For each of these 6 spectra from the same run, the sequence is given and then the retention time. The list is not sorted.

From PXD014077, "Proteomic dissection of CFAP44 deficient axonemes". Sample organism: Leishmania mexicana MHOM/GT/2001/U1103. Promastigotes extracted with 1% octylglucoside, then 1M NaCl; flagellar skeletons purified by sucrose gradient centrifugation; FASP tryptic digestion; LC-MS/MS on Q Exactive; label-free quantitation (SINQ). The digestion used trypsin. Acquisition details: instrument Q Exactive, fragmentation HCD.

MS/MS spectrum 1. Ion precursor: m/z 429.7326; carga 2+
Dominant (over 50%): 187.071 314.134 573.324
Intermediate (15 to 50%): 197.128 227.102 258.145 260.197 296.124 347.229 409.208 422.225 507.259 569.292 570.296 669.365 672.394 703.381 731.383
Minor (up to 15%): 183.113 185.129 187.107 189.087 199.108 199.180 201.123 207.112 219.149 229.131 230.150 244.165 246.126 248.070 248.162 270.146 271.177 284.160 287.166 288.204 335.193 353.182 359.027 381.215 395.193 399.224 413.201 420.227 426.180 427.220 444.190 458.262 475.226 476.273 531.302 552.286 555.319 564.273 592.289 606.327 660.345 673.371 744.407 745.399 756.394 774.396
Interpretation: GEVPESIK (near certain, 99%)
Annotated peaks:
* 187.071 = b2
* 258.145 = a3
* 260.197 = y2
* 287.166 = y5++
* 296.124 = internal-PES-H2O
* 314.134 = internal-PES
* 347.229 = y3
* 413.201 = internal-VPES
* 427.220 = internal-PESI
* 458.262 = y4-H2O
* 476.273 = y4
* 555.319 = y5-H2O
* 573.324 = y5
* 672.394 = y6
RT: 22.9 min

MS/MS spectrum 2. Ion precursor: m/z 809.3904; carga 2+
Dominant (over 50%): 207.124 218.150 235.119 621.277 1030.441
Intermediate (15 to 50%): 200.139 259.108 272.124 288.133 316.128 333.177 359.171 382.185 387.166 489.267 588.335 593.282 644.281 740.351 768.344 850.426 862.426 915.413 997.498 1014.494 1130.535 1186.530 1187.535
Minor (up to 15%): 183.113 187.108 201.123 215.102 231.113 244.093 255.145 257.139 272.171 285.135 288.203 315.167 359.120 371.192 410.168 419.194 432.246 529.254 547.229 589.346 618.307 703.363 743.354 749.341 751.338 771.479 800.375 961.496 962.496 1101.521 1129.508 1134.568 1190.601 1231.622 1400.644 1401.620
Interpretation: (-17.03)-QFGAPHFFDVGVDAK (near certain, 99%)
Annotated peaks:
* 187.108 = internal-DV-CO
* 200.139 = y2-H2O
* 201.123 = y2-NH3
* 207.124 = internal-PH-CO
* 215.102 = internal-DV
* 218.150 = y2
* 231.113 = a2
* 235.119 = internal-PH
* 257.139 = internal-HF-CO
* 259.108 = b2
* 272.124 = internal-DVG
* 285.135 = internal-HF
* 288.133 = a3
* 315.167 = y3-H2O
* 316.128 = b3
* 333.177 = y3
* 359.171 = a4
* 371.192 = internal-DVGV
* 382.185 = internal-PHF
* 387.166 = b4
* 410.168 = internal-FFD
* 419.194 = internal-FDVG
* 432.246 = y4
* 489.267 = y5
* 529.254 = internal-PHFF
* 547.229 = internal-HFFD
* 588.335 = y6
* 593.282 = a6
* 621.277 = b6
* 644.281 = internal-PHFFD
* 703.363 = y7
* 740.351 = a7
* 743.354 = internal-PHFFDV
* 768.344 = b7
* 800.375 = prec-H2O++
* 850.426 = y8
* 915.413 = b8
* 997.498 = y9
* 1030.441 = b9
* 1101.521 = a10
* 1129.508 = b10
* 1134.568 = y10
* 1186.530 = b11
* 1187.535 = b11 13C
* 1231.622 = y11
RT: 68.7 min

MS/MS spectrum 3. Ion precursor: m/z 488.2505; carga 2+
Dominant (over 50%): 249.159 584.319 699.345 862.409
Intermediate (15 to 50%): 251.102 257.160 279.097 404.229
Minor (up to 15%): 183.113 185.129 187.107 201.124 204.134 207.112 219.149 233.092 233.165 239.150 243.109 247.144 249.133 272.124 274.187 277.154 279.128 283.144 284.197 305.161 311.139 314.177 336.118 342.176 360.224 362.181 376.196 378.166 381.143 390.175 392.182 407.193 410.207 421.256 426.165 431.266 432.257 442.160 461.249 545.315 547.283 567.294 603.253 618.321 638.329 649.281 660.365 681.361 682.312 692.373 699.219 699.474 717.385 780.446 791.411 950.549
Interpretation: LYDYFVR (near certain, 99%)
Annotated peaks:
* 219.149 = internal-FV-CO
* 247.144 = internal-FV
* 249.159 = a2
* 251.102 = internal-YD-CO
* 257.160 = y2-NH3
* 274.187 = y2
* 277.154 = b2
* 279.097 = internal-YD
* 283.144 = internal-YF-CO
* 311.139 = internal-YF
* 392.182 = b3
* 404.229 = y3-NH3
* 410.207 = internal-YFV
* 421.256 = y3
* 426.165 = internal-DYF
* 442.160 = internal-YDY
* 567.294 = y4-NH3
* 584.319 = y4
* 682.312 = y5-NH3
* 699.345 = y5
* 862.409 = y6
RT: 49.3 min

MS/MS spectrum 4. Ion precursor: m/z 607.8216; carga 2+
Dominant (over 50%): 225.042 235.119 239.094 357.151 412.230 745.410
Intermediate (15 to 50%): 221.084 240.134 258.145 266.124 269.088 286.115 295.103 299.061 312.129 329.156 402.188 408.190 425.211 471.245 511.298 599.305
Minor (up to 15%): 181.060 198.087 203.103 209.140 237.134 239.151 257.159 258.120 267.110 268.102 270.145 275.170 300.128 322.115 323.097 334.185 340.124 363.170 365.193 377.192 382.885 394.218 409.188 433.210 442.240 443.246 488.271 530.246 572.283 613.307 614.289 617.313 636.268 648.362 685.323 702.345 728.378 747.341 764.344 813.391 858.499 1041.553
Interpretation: GNNAIPHVHQK (near certain, 99%)
Annotated peaks:
* 257.159 = y2-H2O
* 258.120 = a3
* 258.145 = y2-NH3
* 268.102 = b3-H2O
* 269.088 = b3-NH3
* 275.170 = y2
* 286.115 = b3
* 300.128 = internal-NNA
* 329.156 = a4
* 334.185 = internal-PHV
* 340.124 = b4-NH3
* 357.151 = b4
* 365.193 = internal-VHQ
* 394.218 = y3-H2O
* 412.230 = y3
* 471.245 = internal-PHVH
* 511.298 = y4
* 599.305 = prec-NH3++
* 648.362 = y5
* 728.378 = y6-NH3
* 745.410 = y6
* 858.499 = y7
RT: 15.5 min

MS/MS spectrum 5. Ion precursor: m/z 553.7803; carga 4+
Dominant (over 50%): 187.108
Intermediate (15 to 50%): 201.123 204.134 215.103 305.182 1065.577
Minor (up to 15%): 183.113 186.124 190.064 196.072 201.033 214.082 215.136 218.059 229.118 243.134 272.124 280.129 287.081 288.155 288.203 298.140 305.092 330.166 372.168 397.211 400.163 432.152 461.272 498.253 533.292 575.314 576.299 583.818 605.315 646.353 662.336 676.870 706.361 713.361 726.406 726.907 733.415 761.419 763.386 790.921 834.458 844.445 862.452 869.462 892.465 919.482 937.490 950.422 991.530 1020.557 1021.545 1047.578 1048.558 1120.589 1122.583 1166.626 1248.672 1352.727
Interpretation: DVGC(+57.02)SIEVSVTPVRHDGVTGK (near certain, 99%)
Annotated peaks:
* 183.113 = internal-SI-H2O
* 186.124 = y2-H2O
* 187.108 = a2
* 190.064 = internal-GC(+57.02)-CO
* 201.123 = internal-SI
* 204.134 = y2
* 215.103 = b2
* 218.059 = internal-GC(+57.02)
* 229.118 = internal-EV
* 243.134 = internal-IE
* 272.124 = b3
* 287.081 = internal-GC(+57.02)S-H2O
* 288.155 = y3-NH3
* 305.092 = internal-GC(+57.02)S
* 305.182 = y3
* 330.166 = internal-SIE
* 432.152 = b4
* 461.272 = y5
* 533.292 = y10++
* 576.299 = y6
* 583.818 = y11++
* 605.315 = internal-PVRHD
* 662.336 = internal-PVRHDG
* 676.870 = y13++
* 713.361 = y7
* 726.406 = y14++
* 726.907 = y14++ 13C
* 790.921 = y15++
* 869.462 = y8
* 1047.578 = y10-H2O
* 1048.558 = y10-NH3
* 1065.577 = y10
* 1166.626 = y11
* 1248.672 = y12-NH3
* 1352.727 = y13
RT: 38.2 min

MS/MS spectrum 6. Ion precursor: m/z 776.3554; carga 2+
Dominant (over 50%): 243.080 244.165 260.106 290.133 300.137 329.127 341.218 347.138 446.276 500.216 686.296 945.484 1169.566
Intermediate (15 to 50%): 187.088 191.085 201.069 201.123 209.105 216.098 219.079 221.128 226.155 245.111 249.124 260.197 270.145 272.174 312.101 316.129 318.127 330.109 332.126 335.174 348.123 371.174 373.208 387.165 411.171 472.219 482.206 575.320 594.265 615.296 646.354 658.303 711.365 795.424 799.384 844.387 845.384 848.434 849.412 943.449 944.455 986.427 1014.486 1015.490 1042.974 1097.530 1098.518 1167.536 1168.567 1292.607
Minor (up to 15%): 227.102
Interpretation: MQSMEPAMAEWIK (near certain, 99%)
Annotated peaks:
* 243.080 = b2-NH3
* 260.106 = b2
* 260.197 = y2
* 300.137 = internal-PAM
* 329.127 = b3-H2O
* 330.109 = b3-NH3
* 332.126 = internal-MAE
* 347.138 = b3
* 348.123 = internal-SME
* 371.174 = internal-PAMA
* 387.165 = internal-AEW
* 446.276 = y3
* 500.216 = internal-PAMAE
* 575.320 = y4
* 646.354 = y5
* 686.296 = internal-PAMAEW
* 848.434 = y7
* 945.484 = y8
* 1292.607 = y11
RT: 61.7 min